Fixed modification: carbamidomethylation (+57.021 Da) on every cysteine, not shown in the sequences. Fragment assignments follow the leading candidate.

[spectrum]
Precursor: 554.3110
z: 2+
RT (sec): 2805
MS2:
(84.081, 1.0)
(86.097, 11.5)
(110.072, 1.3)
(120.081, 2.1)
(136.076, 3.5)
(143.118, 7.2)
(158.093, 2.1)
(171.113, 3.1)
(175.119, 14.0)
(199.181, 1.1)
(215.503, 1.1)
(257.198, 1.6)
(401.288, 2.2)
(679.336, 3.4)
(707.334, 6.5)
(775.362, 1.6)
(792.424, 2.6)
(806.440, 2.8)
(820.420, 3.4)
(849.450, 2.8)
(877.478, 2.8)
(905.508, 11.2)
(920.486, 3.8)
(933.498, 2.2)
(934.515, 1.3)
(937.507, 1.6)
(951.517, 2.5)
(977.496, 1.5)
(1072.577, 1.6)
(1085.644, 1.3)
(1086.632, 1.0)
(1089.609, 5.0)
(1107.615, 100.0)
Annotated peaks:
- y1, 175.119
- y3, 401.288
- y9, 937.507
- b2, 171.113
- b8, 707.334
- b9, 820.420
- b10, 933.498
- y1-NH3, 158.093
- y7-NH3, 792.424
- y8-NH3, 849.450
- y9-NH3, 920.486
- a2, 143.118
- a8, 679.336
- a10, 905.508
- precursor, 1107.615
- imm(L/I), 86.097
Plausible peptides:
* GLAGAVSELLR, carrying a sodium ion in place of a proton (+21.982 Da) at an undetermined site [uncertain, 40%]
Observed mass: 1106.607 Da

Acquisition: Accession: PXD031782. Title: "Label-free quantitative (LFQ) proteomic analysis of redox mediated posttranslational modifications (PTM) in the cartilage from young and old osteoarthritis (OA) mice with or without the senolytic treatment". Species of origin: Mus musculus. Experimental condition: strain: C57BL/6; material: knee joint cartilage; health: osteoarthritis (anterior cruciate ligament transection). The protease here was trypsin. Analysis was carried out on Q Exactive HF.